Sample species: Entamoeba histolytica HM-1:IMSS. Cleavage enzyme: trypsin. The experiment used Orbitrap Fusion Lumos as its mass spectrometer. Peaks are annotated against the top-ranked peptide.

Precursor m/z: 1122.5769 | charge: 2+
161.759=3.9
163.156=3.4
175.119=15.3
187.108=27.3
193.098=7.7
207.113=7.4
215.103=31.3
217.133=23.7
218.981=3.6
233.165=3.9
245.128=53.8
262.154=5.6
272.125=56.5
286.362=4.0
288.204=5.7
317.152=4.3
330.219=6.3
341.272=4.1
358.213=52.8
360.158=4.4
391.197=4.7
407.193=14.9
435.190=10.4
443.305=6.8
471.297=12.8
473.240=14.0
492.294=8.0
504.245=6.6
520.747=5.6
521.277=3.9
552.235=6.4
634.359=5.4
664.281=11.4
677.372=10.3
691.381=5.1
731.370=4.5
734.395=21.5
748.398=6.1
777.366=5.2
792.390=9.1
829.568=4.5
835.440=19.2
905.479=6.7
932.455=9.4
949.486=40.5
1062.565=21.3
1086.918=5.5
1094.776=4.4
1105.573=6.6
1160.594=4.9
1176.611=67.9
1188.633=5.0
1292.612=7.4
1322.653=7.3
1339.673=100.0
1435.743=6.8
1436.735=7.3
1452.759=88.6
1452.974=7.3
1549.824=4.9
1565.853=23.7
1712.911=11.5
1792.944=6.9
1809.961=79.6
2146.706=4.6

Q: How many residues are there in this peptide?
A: It contains 20 residues.

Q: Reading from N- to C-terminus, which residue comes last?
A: R = arginine.

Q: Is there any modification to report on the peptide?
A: No reportable modification.

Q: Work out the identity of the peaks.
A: {"175.119": "y1+", "288.204": "y2+", "492.294": "y4+", "677.372": "y6+", "734.395": "y7+", "835.440": "y8+", "949.486": "y9+", "1062.565": "y10+", "1176.611": "y11+", "1339.673": "y12+", "1452.759": "y13+", "1565.853": "y14+", "1712.911": "y15+", "1809.961": "y16+", "215.103": "b2+", "272.125": "b3+", "435.190": "b4+", "792.390": "b7+", "905.479": "b8+", "932.455": "y9-NH3+", "1322.653": "y12-NH3+", "1435.743": "y13-NH3+", "1792.944": "y16-NH3+", "187.108": "a2+", "407.193": "a4+", "217.133": "internal PF-CO", "245.128": "internal PF", "358.213": "internal PFI", "391.197": "internal LYN", "471.297": "internal PFIL", "521.277": "internal YPFI", "634.359": "internal PFILY", "1436.735": "y13-NH3+ M+1"}

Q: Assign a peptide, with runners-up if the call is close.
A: DVGYPFILYNLNTGGQGFIR
Chance of being right: 99%

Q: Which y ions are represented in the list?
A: y1, y2, y4, y6, y7, y8, y9, y10, y11, y12, y13, y14, y15 and y16.

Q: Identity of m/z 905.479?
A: That peak, m/z 905.479, is b8+: the first 8 residues (DVGYPFIL), charge 1+.